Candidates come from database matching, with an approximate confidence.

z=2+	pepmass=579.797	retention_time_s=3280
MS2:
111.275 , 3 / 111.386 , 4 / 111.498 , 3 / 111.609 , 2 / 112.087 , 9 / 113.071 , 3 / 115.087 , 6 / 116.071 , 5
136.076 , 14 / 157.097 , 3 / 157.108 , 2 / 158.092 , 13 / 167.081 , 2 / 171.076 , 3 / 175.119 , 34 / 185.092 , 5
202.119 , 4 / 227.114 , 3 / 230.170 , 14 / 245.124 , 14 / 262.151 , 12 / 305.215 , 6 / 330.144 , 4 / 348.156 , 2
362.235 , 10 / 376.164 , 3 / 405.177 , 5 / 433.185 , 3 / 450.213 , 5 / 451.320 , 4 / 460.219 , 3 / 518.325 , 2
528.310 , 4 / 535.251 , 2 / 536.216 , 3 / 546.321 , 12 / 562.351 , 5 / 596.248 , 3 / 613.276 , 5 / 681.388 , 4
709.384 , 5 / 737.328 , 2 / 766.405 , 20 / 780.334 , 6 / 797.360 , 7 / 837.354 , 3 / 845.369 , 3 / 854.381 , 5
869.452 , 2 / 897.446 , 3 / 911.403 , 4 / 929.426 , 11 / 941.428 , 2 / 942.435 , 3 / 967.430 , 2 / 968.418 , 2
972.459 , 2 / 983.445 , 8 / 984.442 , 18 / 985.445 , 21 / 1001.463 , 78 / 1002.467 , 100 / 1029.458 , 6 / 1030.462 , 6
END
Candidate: (tmtpro)-GPSYGMSR, very strong
PTMs: a TMTpro tag on the N-terminus
Elemental formula: C43[13C]7H80N12[15N]2O15S
Share of listed intensity explained: 37%
Bond coverage: 6 of 7
From protein: Transgelin (TAGLN, Q01995)
Organism: Homo sapiens
Measured neutral mass: 1157.579 Da
Order not fixed by the main ion series: P2-S3
Ions assigned:
112.087: imm. R-NH3
136.076: imm. Y
157.108: y1-H2O
158.092: y1-NH3
175.119: y1
245.124: y2-NH3
262.151: y2
305.215: whole tag
330.144: int(PSY-H2O)
348.156: int(PSY)
362.235: b1
376.164: y3-NH3
405.177: int(PSYG)
433.185: y4-NH3
450.213: y4
518.325: a3
528.310: b3-H2O
536.216: int(PSYGM)
546.321: b3
596.248: y5-NH3
613.276: y5
681.388: a4
709.384: b4
766.405: b5
780.334: y7-NH3
797.360: y7
869.452: a6
897.446: b6

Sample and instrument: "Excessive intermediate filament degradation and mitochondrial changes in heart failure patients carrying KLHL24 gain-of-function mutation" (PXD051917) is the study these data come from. The sample is from Homo sapiens. Digestion was done with trypsin. For these measurements the instrument was Orbitrap Exploris 480 and fragmentation was done by HCD.